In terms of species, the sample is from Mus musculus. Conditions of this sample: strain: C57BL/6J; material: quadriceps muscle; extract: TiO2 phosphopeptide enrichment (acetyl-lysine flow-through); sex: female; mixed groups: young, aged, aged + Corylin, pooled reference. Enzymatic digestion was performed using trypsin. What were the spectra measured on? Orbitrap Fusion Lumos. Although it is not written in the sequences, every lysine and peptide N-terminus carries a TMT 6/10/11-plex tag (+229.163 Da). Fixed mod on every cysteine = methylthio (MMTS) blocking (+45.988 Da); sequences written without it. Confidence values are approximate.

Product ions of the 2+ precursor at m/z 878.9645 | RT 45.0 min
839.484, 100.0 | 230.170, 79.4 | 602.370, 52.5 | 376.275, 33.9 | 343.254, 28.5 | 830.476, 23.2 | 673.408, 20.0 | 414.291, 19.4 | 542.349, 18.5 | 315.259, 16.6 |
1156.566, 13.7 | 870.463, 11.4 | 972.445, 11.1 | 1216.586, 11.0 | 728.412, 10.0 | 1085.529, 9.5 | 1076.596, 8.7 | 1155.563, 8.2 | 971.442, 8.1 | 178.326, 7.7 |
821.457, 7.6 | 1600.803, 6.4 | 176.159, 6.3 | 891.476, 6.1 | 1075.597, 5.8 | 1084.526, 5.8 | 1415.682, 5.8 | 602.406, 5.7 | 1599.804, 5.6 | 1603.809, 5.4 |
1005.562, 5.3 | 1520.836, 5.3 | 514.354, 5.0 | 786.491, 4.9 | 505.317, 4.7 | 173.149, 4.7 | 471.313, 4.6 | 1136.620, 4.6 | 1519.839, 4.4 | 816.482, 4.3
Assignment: LAQGEY(ph)IAPEK, probability 99%
Mods: phosphorylation on Y6 | Bond coverage: 9 of 10 | Observed mass: 1755.914 Da
Ion assignments: y1 at 376.28, y2 at 505.32, y3 at 602.37, y4 at 673.41, y5 at 786.49, b1 at 343.25, b2 at 414.29, b3 at 542.35, b5 at 728.41, b6 at 971.44, b7 at 1084.53, b8 at 1155.56, a1 at 315.26, a3 at 514.35, tag ion at 230.17